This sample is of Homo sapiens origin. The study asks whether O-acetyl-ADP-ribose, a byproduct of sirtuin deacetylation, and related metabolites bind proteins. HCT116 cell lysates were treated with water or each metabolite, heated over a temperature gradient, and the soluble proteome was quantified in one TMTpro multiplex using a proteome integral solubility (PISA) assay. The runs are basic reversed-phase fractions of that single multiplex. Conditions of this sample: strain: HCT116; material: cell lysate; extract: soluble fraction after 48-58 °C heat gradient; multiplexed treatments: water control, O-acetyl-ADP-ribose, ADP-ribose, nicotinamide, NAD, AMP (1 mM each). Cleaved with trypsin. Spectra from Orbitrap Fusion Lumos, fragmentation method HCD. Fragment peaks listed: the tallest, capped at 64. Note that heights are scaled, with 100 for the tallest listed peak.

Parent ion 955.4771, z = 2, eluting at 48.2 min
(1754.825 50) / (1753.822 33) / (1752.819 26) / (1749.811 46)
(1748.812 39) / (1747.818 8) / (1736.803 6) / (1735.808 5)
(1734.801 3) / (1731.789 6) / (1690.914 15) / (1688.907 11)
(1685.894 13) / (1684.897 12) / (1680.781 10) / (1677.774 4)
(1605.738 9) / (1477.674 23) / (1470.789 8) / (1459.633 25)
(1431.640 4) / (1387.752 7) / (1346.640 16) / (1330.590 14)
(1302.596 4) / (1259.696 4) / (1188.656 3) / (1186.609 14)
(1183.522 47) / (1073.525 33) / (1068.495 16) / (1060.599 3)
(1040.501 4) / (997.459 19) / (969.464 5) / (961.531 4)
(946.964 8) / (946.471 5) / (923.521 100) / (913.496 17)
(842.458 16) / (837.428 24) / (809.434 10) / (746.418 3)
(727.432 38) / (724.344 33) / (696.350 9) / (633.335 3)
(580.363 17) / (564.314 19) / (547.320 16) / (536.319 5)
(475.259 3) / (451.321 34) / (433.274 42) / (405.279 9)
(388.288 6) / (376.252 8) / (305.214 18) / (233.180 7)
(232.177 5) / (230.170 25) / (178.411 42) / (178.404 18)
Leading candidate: [TMTpro]-QMC[Carbamidomethyl]IC[Carbamidomethyl]ADFEK[TMTpro]
Probability correct: 99%
Modifications: a TMTpro tag on the N-terminus, carbamidomethylation on C3, carbamidomethylation on C5 and a TMTpro tag on K10
Share of listed intensity explained: 48%
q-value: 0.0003
Protein match: Aspartate--tRNA ligase, cytoplasmic (DARS1, P14868)
Protein's organism: Homo sapiens
Neutral mass: 1908.940 Da
Fragment annotation:
whole tag	305.214
a1	405.279
b1	433.274
y1	451.321
a2	536.319
b2	564.314
y2	580.363
a3	696.350
b3	724.344
y3	727.432
a4	809.434
b4	837.428
y4	842.458
y5	913.496
parent-H2O 2+	946.471
parent-NH3 2+	946.964
a5	969.464
b5	997.459
a6	1040.501
b6	1068.495
y6	1073.525
b7	1183.522
y7	1186.609
a8	1302.596
b8	1330.590
y8	1346.640
a9	1431.640
b9	1459.633
y9	1477.674